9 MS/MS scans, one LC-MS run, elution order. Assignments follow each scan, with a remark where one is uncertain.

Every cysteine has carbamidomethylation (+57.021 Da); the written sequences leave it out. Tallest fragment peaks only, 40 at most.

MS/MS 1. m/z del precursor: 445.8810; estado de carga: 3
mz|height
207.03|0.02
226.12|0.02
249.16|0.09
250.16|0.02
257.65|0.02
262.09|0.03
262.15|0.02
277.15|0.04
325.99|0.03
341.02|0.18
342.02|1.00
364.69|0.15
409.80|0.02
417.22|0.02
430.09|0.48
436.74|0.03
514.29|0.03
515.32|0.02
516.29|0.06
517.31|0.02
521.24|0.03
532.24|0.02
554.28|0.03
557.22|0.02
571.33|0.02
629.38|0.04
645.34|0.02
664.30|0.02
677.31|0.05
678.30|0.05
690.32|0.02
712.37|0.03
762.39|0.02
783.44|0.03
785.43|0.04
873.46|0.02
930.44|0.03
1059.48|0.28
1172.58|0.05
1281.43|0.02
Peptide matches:
#1 YIESDPANRDR, probability 65%
Annotation:
a2 249.16
b2 277.15
y6 2+ 364.69
y9-H2O 2+ 521.24
y8 930.44
y9 1059.48

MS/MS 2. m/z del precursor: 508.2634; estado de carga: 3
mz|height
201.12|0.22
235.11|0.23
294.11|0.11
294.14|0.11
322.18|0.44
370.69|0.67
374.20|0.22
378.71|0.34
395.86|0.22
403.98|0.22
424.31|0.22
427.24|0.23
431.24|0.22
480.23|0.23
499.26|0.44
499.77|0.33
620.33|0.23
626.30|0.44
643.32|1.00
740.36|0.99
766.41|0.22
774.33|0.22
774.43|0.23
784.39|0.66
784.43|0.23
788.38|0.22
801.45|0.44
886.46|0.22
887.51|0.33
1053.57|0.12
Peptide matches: no peptide assigned

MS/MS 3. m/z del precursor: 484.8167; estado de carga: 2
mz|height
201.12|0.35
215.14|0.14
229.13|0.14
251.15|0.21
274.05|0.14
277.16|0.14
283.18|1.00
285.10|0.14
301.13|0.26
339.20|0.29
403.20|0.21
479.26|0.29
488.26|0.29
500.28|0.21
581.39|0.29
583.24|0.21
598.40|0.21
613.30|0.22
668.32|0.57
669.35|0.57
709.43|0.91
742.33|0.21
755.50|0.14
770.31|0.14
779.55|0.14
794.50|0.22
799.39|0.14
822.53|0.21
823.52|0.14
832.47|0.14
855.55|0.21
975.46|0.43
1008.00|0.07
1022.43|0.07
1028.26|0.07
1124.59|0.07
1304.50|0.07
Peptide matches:
#1 ITRPLQLK, probability 90%
Error: +1.0 ppm; Order taken from the database: P4-L5
Annotation:
b2 215.14
PLQ internal 339.20
b5 581.39
y5 598.40
b6 709.43
b7 822.53
y7 855.55

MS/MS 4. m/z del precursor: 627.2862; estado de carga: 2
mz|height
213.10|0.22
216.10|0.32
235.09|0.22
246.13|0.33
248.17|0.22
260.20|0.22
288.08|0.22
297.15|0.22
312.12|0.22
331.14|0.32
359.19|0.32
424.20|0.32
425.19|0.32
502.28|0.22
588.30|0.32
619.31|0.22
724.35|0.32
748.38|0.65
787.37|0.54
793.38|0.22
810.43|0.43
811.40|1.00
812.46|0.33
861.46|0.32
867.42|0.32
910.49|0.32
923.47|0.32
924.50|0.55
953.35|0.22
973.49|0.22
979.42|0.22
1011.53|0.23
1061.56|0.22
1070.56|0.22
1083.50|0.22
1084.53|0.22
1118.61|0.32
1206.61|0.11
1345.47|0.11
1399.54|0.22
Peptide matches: no reliable match

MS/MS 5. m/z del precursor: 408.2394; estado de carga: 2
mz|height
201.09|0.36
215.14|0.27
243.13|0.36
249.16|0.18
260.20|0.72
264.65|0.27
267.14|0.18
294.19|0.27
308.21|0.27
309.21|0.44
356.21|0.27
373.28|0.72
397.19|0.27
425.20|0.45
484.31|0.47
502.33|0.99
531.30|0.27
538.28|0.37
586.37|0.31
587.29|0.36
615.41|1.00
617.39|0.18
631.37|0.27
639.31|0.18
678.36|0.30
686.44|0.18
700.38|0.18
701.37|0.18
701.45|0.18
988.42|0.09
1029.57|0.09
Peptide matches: no reliable match

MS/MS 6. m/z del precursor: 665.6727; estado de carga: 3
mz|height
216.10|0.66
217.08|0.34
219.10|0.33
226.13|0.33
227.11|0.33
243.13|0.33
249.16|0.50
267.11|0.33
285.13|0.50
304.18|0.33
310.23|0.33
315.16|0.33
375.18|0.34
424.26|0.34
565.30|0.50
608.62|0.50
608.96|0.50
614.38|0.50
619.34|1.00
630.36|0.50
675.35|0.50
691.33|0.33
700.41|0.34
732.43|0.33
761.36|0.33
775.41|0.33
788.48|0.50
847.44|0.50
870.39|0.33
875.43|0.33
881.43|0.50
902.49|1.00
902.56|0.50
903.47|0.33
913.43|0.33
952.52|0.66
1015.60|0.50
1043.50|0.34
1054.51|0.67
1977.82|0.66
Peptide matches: unidentified

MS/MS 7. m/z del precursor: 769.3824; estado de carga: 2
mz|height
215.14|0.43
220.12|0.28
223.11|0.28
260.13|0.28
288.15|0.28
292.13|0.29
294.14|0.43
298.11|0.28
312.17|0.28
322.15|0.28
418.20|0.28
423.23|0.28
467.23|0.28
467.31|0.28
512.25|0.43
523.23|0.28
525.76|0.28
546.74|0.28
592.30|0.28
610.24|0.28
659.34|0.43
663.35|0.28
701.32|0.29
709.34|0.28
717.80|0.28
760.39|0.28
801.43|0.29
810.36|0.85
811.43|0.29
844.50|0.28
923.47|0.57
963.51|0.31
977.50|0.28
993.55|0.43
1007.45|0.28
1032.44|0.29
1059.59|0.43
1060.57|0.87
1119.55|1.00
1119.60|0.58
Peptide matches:
#1 GYPTPVITWSSSDK, probability 55%
Annotation:
y4-H2O 418.20
y5 523.23
y12 2+ 659.34
p-H2O 2+ 760.39
y7 810.36
b8-H2O 811.43
y10 1119.55

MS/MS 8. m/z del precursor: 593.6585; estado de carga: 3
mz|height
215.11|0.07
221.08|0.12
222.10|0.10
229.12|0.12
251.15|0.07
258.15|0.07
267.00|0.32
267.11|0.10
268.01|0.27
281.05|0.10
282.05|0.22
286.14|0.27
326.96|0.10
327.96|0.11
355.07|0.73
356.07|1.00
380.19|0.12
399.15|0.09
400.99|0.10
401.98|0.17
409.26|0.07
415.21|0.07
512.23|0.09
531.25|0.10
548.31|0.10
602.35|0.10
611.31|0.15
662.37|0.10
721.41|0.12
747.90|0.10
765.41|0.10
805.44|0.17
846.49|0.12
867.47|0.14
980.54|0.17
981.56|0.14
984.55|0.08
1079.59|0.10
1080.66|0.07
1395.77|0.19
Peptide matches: not identified

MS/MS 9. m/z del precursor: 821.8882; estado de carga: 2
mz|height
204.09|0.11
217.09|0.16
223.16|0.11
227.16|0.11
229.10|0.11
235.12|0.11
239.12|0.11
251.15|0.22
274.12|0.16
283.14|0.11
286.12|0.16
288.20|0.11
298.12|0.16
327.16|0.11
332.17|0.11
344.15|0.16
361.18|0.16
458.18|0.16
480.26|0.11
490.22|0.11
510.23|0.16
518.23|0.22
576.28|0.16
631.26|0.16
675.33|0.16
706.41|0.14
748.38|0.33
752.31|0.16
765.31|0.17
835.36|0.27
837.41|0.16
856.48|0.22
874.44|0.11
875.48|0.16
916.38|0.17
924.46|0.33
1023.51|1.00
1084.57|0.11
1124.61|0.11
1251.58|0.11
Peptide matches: no confident match

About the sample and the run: Species: Oncorhynchus mykiss. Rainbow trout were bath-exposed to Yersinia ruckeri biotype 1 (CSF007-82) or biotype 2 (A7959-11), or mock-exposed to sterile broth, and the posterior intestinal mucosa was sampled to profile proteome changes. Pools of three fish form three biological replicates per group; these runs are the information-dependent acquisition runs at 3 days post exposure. Sample conditions: material: posterior intestinal mucosa; treatment: mock exposure (sterile tryptic soya broth); time: 3 days post exposure; extract: FASP tryptic digest. The digest was prepared with trypsin. MS/MS acquired on TripleTOF 5600.